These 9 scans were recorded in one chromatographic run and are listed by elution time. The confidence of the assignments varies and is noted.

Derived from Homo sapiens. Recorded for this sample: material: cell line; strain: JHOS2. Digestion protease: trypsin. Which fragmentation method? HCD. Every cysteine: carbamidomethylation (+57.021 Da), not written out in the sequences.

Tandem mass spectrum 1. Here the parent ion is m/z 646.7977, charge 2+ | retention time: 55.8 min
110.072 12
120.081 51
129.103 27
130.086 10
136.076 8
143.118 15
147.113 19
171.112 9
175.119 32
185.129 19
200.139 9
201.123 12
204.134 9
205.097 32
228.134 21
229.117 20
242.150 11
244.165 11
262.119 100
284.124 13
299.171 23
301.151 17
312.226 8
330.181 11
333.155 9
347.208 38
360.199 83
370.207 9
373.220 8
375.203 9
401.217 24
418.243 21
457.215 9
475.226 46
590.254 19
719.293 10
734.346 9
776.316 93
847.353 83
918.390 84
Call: FGGLAAGEDN(deam)GQR
Conf.: very strong, 98%
Molecular formula: C53H81N17O21
Bonds covered: 10 of 12
Fragment matches: 120.081 F immonium, 143.118 int(GL-28), 171.112 int(GL), 175.119 y1, 185.129 int(LA), 205.097 b2, 228.134 int(GGL), 242.150 int(GLA), 262.119 b3, 299.171 int(GGLA), 347.208 a4, 360.199 y3, 375.203 b4, 457.215 y4-18, 475.226 y4, 590.254 y5, 719.293 y6, 776.316 y7, 847.353 y8, 918.390 y9

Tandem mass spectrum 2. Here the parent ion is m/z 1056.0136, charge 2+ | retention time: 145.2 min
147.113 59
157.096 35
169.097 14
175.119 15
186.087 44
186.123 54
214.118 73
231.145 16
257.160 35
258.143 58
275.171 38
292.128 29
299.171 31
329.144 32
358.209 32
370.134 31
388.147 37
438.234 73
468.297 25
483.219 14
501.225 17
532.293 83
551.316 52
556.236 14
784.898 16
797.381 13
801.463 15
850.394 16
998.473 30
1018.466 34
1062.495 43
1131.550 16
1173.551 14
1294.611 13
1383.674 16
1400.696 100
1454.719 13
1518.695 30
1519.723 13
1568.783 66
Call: (ac)-LGQSDPAPLQHQMDIYQK
Conf.: strong, 90%
Molecular formula: C92H143N25O30S
Bonds covered: 8 of 17
Fragment matches: 147.113 y1, 169.097 int(PA), 186.087 int(GQ), 257.160 y2-18, 258.143 y2-17, 275.171 y2, 292.128 int(YQ), 388.147 int(GQSD), 438.234 y3, 551.316 y4, 784.898 y13^2+, 797.381 y6, 1062.495 y8, 1383.674 y11-17, 1400.696 y11, 1454.719 y12-17, 1568.783 y13

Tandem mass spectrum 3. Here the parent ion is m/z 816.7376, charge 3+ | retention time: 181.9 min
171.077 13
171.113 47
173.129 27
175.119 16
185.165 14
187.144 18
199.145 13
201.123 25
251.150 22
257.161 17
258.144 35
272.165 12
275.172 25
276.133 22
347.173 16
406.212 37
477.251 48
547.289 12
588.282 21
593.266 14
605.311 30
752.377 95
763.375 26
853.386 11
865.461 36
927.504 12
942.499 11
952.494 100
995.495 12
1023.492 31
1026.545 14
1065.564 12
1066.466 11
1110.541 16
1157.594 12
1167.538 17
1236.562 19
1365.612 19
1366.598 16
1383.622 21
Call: AVTGYTDPYTGQQISLFQAMQK selected as M+1
Conf.: strong, 90%
Molecular formula: C109H167N27O35S
Bonds covered: 8 of 21
Fragment matches: 171.113 b2, 173.129 int(VT-28), 201.123 int(VT), 257.161 y2-18, 258.144 y2-17, 275.172 y2, 276.133 int(FQ), 347.173 int(FQA), 406.212 y3, 477.251 y4, 588.282 y5-17, 605.311 y5, 752.377 y6, 865.461 y7, 952.494 y8, 1236.562 b12-18

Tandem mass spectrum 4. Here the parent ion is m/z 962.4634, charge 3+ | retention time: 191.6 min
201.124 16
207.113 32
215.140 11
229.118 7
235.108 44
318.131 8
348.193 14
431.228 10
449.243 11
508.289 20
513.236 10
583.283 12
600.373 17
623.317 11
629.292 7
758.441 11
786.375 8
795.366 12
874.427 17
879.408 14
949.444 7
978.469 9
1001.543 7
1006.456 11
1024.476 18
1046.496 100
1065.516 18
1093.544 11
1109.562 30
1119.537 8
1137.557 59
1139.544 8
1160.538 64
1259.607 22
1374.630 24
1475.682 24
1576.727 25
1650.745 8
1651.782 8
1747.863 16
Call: ERPEAPDQTLPPLN(deam)NFSVAECQLMK
Conf.: weak, 40%
Other candidates: ERPEAPDQTLPPLNN(deam)FSVAECQLMK - very weak, 30%; ERPEAPDQTLPPLNNFSVAECQLMK selected as M+1 - very weak, 15%
Fragment matches, taking the likeliest candidate: 583.283 b5, 795.366 b7, 879.408 y7, 978.469 y8, 1006.456 b9-18, 1024.476 b9, 1065.516 y9, 1109.562 a10, 1119.537 b10-18, 1137.557 b10, 1651.782 y14

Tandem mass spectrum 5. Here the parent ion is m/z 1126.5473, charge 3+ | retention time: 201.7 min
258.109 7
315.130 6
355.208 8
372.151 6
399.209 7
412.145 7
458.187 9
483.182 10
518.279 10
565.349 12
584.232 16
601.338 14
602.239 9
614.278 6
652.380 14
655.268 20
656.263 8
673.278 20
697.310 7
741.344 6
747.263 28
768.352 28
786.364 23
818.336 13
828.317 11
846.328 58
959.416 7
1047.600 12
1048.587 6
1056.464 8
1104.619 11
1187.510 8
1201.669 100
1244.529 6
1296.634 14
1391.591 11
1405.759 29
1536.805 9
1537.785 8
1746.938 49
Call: ATEGGGEALPSGSECEVPLMGFPGPGLQSPLHAK
Conf.: strong, 90%
Molecular formula: C146H229N39O49S2
Bonds covered: 12 of 33
Fragment matches: 258.109 int(GEA), 315.130 int(GGEA), 355.208 y3, 399.209 int(PLMG), 458.187 int(PSGSE), 565.349 y5, 584.232 b7-18, 601.338 y12^2+, 602.239 b7, 652.380 y6, 655.268 b8-18, 673.278 b8, 768.352 b9-18, 786.364 b9, 1047.600 y10, 1104.619 y11, 1201.669 y12, 1296.634 y25^2+, 1405.759 y14, 1536.805 y15, 1746.938 y17

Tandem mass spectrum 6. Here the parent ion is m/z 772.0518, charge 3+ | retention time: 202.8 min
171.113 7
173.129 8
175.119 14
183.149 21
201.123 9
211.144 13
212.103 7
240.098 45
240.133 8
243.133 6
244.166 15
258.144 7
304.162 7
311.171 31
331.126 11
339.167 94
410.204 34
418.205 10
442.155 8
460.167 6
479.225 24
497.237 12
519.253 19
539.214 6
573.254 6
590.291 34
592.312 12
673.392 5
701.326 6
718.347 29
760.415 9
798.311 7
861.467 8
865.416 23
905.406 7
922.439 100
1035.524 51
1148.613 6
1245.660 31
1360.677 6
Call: (pyro)-QQVASLETNDPILGFQATNER
Conf.: very strong, 99%
Molecular formula: C99H156N28O36
Bonds covered: 16 of 20
Fragment matches: 171.113 int(VA), 173.129 int(SL-28), 175.119 y1, 183.149 int(PI-28), 201.123 int(SL), 211.144 int(PI), 212.103 a2, 240.098 b2, 240.133 int(VAS-18), 243.133 int(LE), 258.144 int(VAS), 304.162 y2, 311.171 a3, 331.126 int(TND), 339.167 b3, 410.204 b4, 418.205 y3, 460.167 int(ETND), 479.225 b5-18, 497.237 b5, 519.253 y4, 590.291 y5, 592.312 b6-18, 701.326 y6-17, 718.347 y6, 865.416 y7, 905.406 y8-17, 922.439 y8, 1035.524 y9, 1148.613 y10, 1245.660 y11, 1360.677 y12

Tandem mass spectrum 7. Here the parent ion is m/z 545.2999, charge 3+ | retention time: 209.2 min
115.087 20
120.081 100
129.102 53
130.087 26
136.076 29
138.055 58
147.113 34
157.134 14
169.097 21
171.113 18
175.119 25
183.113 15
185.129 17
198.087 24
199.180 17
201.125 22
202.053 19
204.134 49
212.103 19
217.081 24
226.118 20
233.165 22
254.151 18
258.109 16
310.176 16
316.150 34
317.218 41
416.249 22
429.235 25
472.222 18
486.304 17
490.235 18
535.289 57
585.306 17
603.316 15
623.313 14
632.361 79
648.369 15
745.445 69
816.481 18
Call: AM(ox)GTLLNTAISEVIGK
Conf.: very strong, 99%
Molecular formula: C70H124N18O24S
Bonds covered: 8 of 15
Fragment matches: 129.102 y1-18, 130.087 y1-17, 147.113 y1, 204.134 y2, 212.103 b3-64, 316.150 int(SEV), 317.218 y3, 429.235 int(ISEV), 472.222 b5-18, 490.235 b5, 585.306 b6-18, 603.316 b6, 632.361 y6, 745.445 y7, 816.481 y8

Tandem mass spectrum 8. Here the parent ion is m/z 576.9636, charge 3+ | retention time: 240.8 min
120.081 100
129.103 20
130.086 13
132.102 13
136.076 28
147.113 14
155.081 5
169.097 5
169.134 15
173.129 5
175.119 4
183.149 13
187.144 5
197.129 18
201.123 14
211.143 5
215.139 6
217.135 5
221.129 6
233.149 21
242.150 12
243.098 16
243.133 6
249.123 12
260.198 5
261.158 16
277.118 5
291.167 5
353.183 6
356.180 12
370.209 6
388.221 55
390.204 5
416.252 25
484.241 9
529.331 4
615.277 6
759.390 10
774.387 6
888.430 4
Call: (ac)-AELQMLLEEEIPSGK
Conf.: very strong, 99%
Molecular formula: C75H125N17O27S
Bonds covered: 9 of 14
Fragment matches: 129.103 y1-18, 130.086 y1-17, 147.113 y1, 242.150 y5-18^2+, 243.098 b2, 291.167 y3, 356.180 b3, 370.209 y4-18, 388.221 y4, 484.241 b4, 615.277 b5, 759.390 y7, 888.430 y8

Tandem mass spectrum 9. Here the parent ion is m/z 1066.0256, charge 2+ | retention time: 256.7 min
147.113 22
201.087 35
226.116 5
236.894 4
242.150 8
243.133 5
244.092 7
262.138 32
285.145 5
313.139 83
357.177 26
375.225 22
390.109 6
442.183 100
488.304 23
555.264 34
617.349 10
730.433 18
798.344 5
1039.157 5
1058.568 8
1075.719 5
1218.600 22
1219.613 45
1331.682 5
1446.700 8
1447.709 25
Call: IEAELQ(deam)DICNDVLELLDK
Conf.: strong, 90%
Other candidates: IEAELQDICNDVLELLDK selected as M+1 - very weak, 10%
Either deamidation, or the instrument picked a heavier isotope.
Molecular formula: C91H151N21O35S
Bonds covered: 11 of 17
Fragment matches, taking the likeliest candidate: 147.113 y1, 243.133 b2, 262.138 y2, 375.225 y3, 390.109 int(CND), 488.304 y4, 617.349 y5, 730.433 y6, 1058.568 y9, 1218.600 y10, 1331.682 y11, 1446.700 y12